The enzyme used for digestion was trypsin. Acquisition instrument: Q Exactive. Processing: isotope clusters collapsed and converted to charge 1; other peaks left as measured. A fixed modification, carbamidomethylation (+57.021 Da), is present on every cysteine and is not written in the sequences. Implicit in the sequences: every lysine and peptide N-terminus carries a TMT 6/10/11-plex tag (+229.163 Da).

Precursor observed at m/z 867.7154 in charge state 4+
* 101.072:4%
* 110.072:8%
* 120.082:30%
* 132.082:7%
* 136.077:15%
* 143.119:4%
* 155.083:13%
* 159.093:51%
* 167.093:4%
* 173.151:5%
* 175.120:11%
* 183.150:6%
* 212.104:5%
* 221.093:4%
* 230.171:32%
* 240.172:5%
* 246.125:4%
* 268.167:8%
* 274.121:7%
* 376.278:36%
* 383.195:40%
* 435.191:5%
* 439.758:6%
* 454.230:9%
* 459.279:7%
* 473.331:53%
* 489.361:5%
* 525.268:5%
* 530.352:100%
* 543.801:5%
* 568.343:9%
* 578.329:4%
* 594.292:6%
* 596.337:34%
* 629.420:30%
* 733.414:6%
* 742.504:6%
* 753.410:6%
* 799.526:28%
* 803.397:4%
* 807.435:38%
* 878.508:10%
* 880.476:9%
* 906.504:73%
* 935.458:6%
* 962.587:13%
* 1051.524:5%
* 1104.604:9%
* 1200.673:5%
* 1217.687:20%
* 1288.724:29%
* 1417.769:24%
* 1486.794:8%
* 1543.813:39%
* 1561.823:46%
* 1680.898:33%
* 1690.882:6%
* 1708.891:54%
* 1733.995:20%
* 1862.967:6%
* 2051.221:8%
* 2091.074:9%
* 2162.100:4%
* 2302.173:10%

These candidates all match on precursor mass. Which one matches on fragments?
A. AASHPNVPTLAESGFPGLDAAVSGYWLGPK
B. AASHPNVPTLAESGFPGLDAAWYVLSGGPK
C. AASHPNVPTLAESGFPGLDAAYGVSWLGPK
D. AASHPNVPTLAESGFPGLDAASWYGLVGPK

D, namely AASHPNVPTLAESGFPGLDAASWYGLVGPK. Tally of matched b and y ions: 17 for A, 17 for B, 17 for C and 20 for D.

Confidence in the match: 99%
Matched peaks: 110.072 -> imm(H); 120.082 -> imm(F); 136.077 -> imm(Y); 155.083 -> PG internal; 159.093 -> imm(W); 212.104 -> PN internal; 221.093 -> YG internal; 230.171 -> intact tag; 246.125 -> SW-CO internal; 268.167 -> PGL internal; 274.121 -> SW internal; 376.278 -> y1; 383.195 -> PGLD internal; 454.230 -> PGLDA internal; 459.279 -> b3; 473.331 -> y2; 525.268 -> PGLDAA internal; 530.352 -> y3; 543.801 -> b9-H2O^2; 568.343 -> a4; 578.329 -> b4-H2O; 596.337 -> b4; 629.420 -> y4; 742.504 -> y5; 799.526 -> y6; 807.435 -> b6; 878.508 -> a7; 906.504 -> b7; 962.587 -> y7; 1104.604 -> b9; 1217.687 -> b10; 1288.724 -> b11; 1417.769 -> b12; 1486.794 -> b13-H2O; 1543.813 -> b14-H2O; 1561.823 -> b14; 1680.898 -> a15; 1690.882 -> b15-H2O; 1708.891 -> b15; 1862.967 -> b17; 2091.074 -> b19; 2162.100 -> b20; 2302.173 -> b22-H2O